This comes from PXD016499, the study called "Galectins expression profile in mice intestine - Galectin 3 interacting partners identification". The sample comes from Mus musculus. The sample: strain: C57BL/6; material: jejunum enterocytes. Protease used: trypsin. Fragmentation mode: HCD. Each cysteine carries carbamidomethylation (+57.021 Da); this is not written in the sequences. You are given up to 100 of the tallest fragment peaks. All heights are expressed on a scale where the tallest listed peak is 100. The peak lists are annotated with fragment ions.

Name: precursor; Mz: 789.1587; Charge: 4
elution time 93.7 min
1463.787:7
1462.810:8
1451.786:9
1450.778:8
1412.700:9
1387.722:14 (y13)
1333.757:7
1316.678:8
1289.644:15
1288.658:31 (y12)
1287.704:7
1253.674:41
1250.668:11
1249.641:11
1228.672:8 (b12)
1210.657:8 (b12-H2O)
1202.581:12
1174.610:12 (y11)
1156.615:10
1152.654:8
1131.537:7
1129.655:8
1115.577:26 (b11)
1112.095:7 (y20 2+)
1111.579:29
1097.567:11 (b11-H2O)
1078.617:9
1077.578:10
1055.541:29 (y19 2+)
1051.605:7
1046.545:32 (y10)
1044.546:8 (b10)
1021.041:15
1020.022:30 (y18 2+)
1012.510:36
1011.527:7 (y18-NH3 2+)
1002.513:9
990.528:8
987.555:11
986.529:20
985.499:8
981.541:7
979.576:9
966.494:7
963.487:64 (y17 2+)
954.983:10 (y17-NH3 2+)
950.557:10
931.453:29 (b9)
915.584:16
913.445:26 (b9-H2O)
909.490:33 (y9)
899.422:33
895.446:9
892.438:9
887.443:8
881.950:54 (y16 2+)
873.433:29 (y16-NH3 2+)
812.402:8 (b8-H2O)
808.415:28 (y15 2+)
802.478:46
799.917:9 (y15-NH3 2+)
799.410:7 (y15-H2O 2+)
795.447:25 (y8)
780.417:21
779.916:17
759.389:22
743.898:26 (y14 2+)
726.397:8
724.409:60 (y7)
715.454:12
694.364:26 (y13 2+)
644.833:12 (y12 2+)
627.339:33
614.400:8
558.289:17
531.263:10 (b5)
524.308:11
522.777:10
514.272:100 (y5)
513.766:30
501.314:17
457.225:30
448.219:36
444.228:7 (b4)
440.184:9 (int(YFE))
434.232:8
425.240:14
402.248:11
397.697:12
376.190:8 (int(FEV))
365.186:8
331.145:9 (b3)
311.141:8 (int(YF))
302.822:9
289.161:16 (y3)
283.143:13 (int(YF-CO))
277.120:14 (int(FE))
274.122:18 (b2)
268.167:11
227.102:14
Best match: ICGLSPTTTLAIYFEVVNQHNAPIPQGGR
Probability: 99%
Modified residues: only the fixed ones; Molecular formula: C140H221N39O42S; Monoisotopic mass: 3152.6077 Da; Matched intensity: 51%; Precursor neutral mass: 3152.606 Da; Order not shown by the fragments: I1-C2, P6-T9, P23-I24, P25-Q26, G27-R29
Apparently also in the isolation window: IDHLSFGELVPGIINPLDGTEK, charge 3, m/z 788.75; its peaks: 759.39 (y7); 899.42 (b8); 1012.51 (b9); 1111.58 (b10); 1156.62 (y11); 1253.67 (y12)